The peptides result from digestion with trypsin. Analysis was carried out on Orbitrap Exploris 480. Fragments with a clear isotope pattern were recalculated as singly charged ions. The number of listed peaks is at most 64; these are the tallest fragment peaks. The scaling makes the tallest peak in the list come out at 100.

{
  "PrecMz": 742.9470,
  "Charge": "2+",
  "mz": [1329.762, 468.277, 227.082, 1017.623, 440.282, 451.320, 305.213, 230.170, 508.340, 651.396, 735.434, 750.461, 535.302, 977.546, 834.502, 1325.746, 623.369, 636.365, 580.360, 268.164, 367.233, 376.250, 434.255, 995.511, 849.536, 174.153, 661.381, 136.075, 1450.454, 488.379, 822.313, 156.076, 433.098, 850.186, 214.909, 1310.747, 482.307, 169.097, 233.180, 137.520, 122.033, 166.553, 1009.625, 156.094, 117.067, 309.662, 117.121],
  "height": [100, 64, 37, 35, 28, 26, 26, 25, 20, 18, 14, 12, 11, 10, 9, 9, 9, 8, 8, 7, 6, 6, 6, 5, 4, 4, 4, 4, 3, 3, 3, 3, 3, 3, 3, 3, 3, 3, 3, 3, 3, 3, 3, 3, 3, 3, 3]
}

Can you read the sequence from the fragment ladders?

Precursor record: m/z 742.9470 | charge 2+ | neutral mass 1483.879 Da.

y series read C-terminus first; origin at water plus a proton (19.018):
y1 451.320: +432.302 = K(+304.21)
y2 580.360: +129.040 = E
y3 651.396: +71.036 = A
y4 750.461: +99.065 = V
y5 849.536: +99.075 = V
y7 1017.623: +168.087 = a gap that may be A + P (this step gives no order)
What is left from the last y ion to MH+: 467.26 = Y with the terminal +304.21

The b-ion series, read from the N-terminus, with a start of 1.007 (one proton):
b1 468.277: +467.270 = Y with the terminal +304.21
b3 636.365: +168.088 = a gap that may be A + P (this step gives no order)
b4 735.434: +99.069 = V
b5 834.502: +99.068 = V
Interval from the last b ion to the full peptide (MH+ less H2O): 632.37 = an unassigned stretch

Putting the steps together: (+304.21)-Y(168.088 Da)VVAEK(+304.21). This is not a full sequence.

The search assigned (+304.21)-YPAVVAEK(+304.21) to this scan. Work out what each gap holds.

PA accounts for the 168.088 gap (calc. 168.090).
Whole peptide: calculated 1483.890 Da, measured 1483.879.

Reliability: 90%
Peaks accounted for: 451.320 y1 +K(+304.21) | 580.360 y2 +E | 651.396 y3 +A | 750.461 y4 +V | 849.536 y5 +V | 1017.623 y7 +PA | 468.277 b1 +(+304.21)-Y | 636.365 b3 +PA | 735.434 b4 +V | 834.502 b5 +V | 440.282 a1 | 169.097 int. PA | 268.164 int. PAV | 367.233 int. PAVV | 136.075 immonium Y | 305.213 tag ion